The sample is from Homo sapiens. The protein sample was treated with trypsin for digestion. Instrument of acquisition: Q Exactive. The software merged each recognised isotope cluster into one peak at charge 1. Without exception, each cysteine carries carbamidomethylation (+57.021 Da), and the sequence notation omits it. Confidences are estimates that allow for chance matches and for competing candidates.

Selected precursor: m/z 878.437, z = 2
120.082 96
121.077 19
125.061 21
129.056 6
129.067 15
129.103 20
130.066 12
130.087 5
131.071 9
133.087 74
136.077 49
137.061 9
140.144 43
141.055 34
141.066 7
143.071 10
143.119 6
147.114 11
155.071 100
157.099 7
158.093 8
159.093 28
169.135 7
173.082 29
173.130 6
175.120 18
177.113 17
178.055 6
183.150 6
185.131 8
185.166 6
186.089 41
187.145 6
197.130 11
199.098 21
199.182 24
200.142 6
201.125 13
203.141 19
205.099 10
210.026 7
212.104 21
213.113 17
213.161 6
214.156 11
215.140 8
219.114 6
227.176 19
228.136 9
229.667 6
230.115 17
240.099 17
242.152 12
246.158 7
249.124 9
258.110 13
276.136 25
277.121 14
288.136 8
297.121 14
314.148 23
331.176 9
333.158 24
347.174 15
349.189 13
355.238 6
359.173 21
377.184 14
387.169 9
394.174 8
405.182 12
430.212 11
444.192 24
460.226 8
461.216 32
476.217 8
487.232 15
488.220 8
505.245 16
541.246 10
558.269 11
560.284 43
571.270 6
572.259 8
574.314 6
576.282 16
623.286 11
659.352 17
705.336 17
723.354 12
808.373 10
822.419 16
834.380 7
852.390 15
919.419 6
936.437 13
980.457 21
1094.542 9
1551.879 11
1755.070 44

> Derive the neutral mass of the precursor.
Neutral mass: 1754.859 Da; formula: (m/z − 1.00728) × 2.

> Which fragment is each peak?
203.141 -> y2 +LA, 129.067 -> b2 +AG, 230.115 -> b3 +T, 377.184 -> b4 +F, 505.245 -> b5 +Q, 576.282 -> b6 +A, 723.354 -> b7 +F, 852.390 -> b8 +E, 980.457 -> b9 +Q, 185.131 -> y2-H2O, 212.104 -> b3-H2O, 359.173 -> b4-H2O, 487.232 -> b5-H2O, 488.220 -> b5-NH3, 558.269 -> b6-H2O, 705.336 -> b7-H2O, 834.380 -> b8-H2O, 349.189 -> a4, 314.148 -> int(GQQ), 333.158 -> int(QFG), 347.174 -> int(FQA), 355.238 -> int(QLL), 387.169 -> int(FEQ-H2O), 405.182 -> int(FEQ), 461.216 -> int(QFGQ), 476.217 -> int(QAFE), 120.082 -> imm(F)

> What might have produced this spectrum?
{"AGTFQAFEQFGQQLLA": 0.99}